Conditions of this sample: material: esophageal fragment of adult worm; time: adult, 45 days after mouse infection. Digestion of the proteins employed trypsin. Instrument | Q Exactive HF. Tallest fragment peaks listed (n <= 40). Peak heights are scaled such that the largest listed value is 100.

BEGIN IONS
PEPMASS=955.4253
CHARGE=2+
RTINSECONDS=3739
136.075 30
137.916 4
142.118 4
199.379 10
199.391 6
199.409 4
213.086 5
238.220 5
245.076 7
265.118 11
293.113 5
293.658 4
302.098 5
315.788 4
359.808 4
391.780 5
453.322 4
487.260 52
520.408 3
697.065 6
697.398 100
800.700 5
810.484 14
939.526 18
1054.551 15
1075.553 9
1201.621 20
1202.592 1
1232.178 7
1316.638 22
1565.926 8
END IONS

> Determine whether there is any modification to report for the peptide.
No modification to report.

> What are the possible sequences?
YEDGEDFDELPLPASGR
Reliability: 0.99

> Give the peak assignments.
136.075	imm. Y
245.076	int. ED
265.118	a2
293.113	b2
302.098	int. EDG
487.260	y5
697.398	y7
810.484	y8
939.526	y9
1054.551	y10
1201.621	y11
1316.638	y12

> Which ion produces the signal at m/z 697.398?
The peak at m/z 697.398 belongs to y7, i.e. the last 7 residues (PLPASGR), charge 1+.

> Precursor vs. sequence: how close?
Error -0.9 ppm vs. calculated m/z 955.4262.